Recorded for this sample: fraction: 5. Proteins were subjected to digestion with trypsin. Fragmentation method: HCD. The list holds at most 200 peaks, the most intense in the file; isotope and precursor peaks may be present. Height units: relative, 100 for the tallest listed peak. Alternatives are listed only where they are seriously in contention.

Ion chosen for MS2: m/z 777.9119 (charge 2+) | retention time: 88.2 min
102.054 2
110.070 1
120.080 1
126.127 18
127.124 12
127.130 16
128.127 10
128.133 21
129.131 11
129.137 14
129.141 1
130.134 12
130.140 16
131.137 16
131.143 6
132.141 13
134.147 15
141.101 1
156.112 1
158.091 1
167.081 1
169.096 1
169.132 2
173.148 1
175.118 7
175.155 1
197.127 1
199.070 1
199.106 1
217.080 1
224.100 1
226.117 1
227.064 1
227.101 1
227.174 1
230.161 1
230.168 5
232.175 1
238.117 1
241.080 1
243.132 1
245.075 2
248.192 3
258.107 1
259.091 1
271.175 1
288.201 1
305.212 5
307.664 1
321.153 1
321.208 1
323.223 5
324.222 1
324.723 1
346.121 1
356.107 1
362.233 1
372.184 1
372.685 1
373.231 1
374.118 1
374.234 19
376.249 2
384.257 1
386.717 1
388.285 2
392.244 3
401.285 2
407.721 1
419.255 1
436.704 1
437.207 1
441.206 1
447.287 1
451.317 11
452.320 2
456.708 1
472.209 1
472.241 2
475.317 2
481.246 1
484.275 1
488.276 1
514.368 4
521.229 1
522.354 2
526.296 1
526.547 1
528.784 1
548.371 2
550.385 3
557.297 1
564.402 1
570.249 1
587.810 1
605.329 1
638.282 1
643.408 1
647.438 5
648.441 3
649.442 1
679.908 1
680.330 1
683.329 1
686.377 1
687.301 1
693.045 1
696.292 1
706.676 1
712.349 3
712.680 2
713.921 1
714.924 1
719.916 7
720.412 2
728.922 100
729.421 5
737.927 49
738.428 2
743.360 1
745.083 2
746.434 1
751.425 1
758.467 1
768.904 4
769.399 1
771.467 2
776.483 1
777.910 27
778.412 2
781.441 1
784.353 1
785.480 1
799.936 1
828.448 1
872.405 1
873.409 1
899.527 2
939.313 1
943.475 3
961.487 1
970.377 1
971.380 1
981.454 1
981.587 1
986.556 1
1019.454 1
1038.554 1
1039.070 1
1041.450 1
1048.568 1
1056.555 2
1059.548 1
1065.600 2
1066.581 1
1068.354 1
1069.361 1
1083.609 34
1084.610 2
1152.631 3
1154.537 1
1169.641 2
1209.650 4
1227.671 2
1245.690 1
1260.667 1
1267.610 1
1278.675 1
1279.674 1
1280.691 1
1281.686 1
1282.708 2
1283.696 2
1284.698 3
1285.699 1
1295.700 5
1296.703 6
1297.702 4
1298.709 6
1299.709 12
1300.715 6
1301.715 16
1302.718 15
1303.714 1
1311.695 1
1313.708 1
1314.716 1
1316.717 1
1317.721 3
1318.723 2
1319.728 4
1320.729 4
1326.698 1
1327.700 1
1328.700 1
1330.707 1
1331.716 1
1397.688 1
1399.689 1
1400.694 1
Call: [TMTpro]-S[Phospho]PSQQEILLR, 0.99
Modifications: a TMTpro tag on the N-terminus and phosphorylation on S1 | Chemical formula: C58[13C]7H113N16[15N]2O23P | Mass error: -3.0 ppm | Intensity explained: 56% | Cleavages seen: 9 of 9 | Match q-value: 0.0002 | Observed mass: 1553.809 Da
Peaks accounted for:
parent-H3PO4++ 728.922
y9 1083.609
parent++ 777.910
reporter 128.133
reporter 126.127
reporter 131.137
reporter 130.140
reporter 127.130
reporter 134.147
reporter 129.137
reporter 132.141
reporter 130.134
reporter 127.124
reporter 129.131
reporter 128.127
y1 175.118
reporter 131.143
cleaved tag 305.212
parent-H3PO4++ isotope 729.421
parent-H2O++ 768.904
y4 514.368
b6-H3PO4 943.475
y9 isotope 1084.610
y6 771.467
y9-H2O 1065.600
b7-H3PO4 1056.555
y3 401.285
y7 899.527
imm(E) 102.054
parent++ isotope 778.412
b8-H3PO4 1169.641
y8 986.556
y5 643.408
parent-H2O++ isotope 769.399
b6 1041.450
b3-H2O 638.282
int QE 258.107
b4 784.353
reporter 129.141
b7 1154.537
int IL 227.174
b4-H3PO4 686.377
int PSQQE 570.249
b8 1267.610
y9-NH3 1066.581
y1-NH3 158.091
y3-NH3 384.257
y2 288.201
int EI 243.132
b1 472.209
y2-NH3 271.175
int QEIL 484.275
int PSQQEI 683.329
int PSQQ 441.206